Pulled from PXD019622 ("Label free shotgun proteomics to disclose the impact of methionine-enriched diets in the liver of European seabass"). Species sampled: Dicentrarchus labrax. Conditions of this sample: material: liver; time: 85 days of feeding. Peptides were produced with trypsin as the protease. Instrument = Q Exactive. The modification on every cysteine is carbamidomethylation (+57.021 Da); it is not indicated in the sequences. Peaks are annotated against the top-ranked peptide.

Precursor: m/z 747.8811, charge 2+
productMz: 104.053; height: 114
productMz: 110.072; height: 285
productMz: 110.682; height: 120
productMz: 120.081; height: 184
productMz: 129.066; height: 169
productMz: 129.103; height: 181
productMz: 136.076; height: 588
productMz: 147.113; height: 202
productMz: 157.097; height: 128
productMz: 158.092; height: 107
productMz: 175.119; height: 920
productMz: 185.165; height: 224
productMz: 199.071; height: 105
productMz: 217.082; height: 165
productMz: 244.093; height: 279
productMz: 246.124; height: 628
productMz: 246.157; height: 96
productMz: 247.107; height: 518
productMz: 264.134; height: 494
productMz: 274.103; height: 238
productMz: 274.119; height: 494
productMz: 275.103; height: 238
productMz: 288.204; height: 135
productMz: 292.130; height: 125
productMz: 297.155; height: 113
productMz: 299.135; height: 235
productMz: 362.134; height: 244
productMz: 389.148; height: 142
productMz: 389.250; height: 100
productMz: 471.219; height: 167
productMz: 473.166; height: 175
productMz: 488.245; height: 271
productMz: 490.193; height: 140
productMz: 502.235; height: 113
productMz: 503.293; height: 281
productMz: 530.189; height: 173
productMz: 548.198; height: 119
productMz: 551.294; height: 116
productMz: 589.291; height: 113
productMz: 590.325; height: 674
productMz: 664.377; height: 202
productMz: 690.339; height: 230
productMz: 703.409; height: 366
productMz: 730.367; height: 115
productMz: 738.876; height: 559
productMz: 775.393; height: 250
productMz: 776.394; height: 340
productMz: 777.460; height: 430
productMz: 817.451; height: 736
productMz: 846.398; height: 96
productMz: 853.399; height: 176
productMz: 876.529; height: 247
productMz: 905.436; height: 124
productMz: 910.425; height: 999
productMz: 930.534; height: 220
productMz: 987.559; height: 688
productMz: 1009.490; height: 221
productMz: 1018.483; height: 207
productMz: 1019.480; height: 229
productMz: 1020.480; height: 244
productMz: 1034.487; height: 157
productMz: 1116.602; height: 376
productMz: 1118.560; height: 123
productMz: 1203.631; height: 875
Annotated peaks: Y immonium at 136.076, y1-NH3 at 158.092, y1 at 175.119, internal SE-H2O at 199.071, internal SE at 217.082, a2 at 264.134, internal SEG at 274.103, b2-H2O at 274.119, b2-NH3 at 275.103, y2 at 288.204, b2 at 292.130, b3-NH3 at 362.134, y3 at 389.250, b4-H2O at 490.193, y4 at 503.293, b5-NH3 at 548.198, y5 at 590.325, y6 at 703.409, precursor-H2O²⁺ at 738.876, y7 at 817.451, b8 at 905.436, y8 at 930.534, y9 at 987.559, y10 at 1116.602, y11 at 1203.631
Proposed sequence: QYSEGLNLSNTIR
Assignment confidence: 99%
Other contenders: none
Mods: none
Precursor error: +0.2 ppm
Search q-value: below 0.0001
Neutral mass: 1493.748 Da
Residues whose order the peaks leave open: Q1-Y2
Probably mixed in: VGGSIHLIVNNQVGYTTPSER [z=3] - b2 at 157.097, y4 at 488.245, b6 at 551.294, y5 at 589.291, b7 at 664.377, y6 at 690.339, b8 at 777.460, y7 at 853.399, b9 at 876.529, y8 at 910.425, y9 at 1009.490